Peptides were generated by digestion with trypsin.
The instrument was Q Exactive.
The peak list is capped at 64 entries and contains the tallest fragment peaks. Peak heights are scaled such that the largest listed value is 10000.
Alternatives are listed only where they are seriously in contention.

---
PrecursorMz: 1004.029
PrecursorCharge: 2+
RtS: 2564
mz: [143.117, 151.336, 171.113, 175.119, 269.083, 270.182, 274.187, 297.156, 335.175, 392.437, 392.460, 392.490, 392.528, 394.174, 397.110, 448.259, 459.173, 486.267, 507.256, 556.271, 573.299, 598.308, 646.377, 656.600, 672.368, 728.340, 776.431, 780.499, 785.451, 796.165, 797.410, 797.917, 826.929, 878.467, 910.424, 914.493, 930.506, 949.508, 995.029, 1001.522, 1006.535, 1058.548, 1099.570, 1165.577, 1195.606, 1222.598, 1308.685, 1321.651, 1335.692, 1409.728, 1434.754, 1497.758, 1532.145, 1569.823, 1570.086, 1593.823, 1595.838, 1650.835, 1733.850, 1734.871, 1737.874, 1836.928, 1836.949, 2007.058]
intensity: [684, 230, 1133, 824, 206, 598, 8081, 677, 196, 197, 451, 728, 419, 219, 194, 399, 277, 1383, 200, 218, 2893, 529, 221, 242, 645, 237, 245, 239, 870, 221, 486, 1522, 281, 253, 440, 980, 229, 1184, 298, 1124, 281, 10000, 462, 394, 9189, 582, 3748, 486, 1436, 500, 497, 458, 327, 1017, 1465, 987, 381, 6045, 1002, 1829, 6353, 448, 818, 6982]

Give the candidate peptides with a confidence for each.
- AVVSGPSTLHGSELVSPDVR 99%

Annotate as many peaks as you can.
1058.548 y10, 1195.606 y11, 274.187 y2, 2007.058 precursor, 1737.874 y17, 1650.835 y16, 1308.685 y12, 573.299 y5, 1335.692 b14, 486.267 y4, 949.508 b10, 171.113 b2, 1001.522 y9, 1733.850 b18, 1593.823 y15, 914.493 y8, 785.451 y7, 175.119 y1, 1836.949 y18, 143.117 a2, 672.368 y6, 270.182 b3, 1222.598 b13, 1409.728 y13, 1434.754 b15, 797.410 y15++, 995.029 precursor-H2O++, 1006.535 b11, 556.271 y5-NH3

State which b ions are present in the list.
b2, b3, b10, b11, b13, b14, b15 and b18.

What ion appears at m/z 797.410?
m/z 797.410 = y15++; the last 15 residues (PSTLHGSELVSPDVR), charge 2+.

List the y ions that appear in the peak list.
y1, y2, y4, y5, y6, y7, y8, y9, y10, y11, y12, y13, y15, y16, y17 and y18.

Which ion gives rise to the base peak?
Peak at m/z 1058.548, assigned y10: the last 10 residues (GSELVSPDVR), charge 1+.